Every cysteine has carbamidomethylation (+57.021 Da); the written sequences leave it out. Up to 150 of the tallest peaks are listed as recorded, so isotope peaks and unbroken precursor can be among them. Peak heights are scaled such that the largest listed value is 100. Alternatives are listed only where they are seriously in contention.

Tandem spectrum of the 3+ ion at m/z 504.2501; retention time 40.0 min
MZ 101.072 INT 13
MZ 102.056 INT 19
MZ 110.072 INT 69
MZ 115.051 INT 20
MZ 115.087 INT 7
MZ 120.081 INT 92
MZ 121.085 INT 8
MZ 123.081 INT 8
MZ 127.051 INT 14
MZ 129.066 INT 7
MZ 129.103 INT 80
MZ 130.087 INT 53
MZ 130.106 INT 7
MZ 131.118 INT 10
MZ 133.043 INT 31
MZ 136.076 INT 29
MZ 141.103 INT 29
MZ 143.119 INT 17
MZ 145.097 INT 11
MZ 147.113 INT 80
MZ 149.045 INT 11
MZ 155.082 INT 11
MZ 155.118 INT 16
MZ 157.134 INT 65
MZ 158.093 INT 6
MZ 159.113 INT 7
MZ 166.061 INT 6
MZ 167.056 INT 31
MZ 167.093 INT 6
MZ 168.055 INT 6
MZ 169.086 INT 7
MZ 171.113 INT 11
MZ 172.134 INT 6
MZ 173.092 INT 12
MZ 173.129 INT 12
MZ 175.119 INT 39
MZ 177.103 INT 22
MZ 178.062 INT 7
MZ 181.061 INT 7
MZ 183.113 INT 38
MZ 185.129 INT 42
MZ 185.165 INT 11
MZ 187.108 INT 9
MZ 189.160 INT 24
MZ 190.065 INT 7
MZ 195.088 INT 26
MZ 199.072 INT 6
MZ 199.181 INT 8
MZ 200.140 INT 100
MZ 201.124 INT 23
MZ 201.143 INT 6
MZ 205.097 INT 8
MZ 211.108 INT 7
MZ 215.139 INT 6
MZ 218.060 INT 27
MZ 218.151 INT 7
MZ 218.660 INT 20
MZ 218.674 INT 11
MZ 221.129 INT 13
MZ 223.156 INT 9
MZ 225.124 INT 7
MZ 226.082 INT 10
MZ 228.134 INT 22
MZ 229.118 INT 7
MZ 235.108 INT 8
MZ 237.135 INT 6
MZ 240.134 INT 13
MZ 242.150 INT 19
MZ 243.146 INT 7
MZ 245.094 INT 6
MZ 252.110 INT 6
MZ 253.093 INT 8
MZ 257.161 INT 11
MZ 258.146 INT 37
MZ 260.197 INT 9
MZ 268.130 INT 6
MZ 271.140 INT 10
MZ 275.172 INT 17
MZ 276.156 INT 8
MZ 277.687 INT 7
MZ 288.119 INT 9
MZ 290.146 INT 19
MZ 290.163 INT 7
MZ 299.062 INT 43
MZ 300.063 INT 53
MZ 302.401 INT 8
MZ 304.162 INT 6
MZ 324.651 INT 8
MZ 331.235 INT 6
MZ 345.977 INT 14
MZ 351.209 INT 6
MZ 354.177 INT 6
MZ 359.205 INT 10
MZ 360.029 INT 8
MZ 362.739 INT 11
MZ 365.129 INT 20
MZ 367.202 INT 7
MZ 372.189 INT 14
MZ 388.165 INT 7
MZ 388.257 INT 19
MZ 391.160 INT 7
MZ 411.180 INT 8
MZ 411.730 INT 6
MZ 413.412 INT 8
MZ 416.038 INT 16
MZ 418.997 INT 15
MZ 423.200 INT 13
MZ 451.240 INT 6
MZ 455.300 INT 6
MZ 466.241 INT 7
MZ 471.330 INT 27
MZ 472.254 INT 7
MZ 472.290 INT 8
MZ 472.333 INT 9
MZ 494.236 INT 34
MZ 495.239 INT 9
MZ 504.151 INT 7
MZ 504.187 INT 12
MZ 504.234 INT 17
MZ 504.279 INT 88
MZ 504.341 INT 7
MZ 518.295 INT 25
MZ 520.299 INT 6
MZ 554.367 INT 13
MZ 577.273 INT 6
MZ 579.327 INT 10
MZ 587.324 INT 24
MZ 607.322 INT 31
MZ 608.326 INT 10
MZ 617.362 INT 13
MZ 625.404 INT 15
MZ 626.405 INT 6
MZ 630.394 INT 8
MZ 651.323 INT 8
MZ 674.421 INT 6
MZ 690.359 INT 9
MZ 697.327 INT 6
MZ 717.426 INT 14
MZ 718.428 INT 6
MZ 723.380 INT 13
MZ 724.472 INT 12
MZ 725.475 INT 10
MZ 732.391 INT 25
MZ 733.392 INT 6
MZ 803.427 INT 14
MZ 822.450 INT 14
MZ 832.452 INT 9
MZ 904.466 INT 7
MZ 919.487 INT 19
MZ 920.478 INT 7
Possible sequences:
1. NLCGFSDSK[GG]IQK, probability 99%
PTMs: a diglycine remnant of ubiquitin on K9; Formula: C63H103N19O22S; Calculated mass: 1509.7246 Da; Matched intensity: 27%; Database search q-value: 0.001
Peak assignments: 101.072 -> Imm-Q | 120.081 -> Imm-F | 121.085 -> Imm-F M+1 | 129.103 -> y1-H2O | 130.087 -> y1-NH3 | 130.106 -> y1-H2O M+1 | 133.043 -> Imm-C(cam) | 147.113 -> y1 | 200.140 -> a2 | 201.143 -> a2 M+1 | 211.108 -> b2-NH3 | 228.134 -> b2 | 257.161 -> y2-H2O | 258.146 -> y2-NH3 | 275.172 -> y2 | 365.129 -> internal CGF | 388.165 -> b3 | 388.257 -> y3 | 451.240 -> y7-H2O++ | 630.394 -> y4 | 717.426 -> y5 | 718.428 -> y5 M+1 | 832.452 -> y6 | 919.487 -> y7

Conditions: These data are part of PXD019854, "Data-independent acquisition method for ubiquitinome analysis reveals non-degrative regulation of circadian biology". The sample under study is from Homo sapiens. The sample: strain: U2OS; material: cells; treatment: MG132 (proteasome inhibitor); dose: 10 µM; time: 4 h; medium: DMEM with 10% fetal bovine serum; extract: diGly (K-ε-GG) antibody enrichment; fraction: pool P1. The peptides result from digestion with trypsin. Fragmentation by HCD; spectra measured on Q Exactive.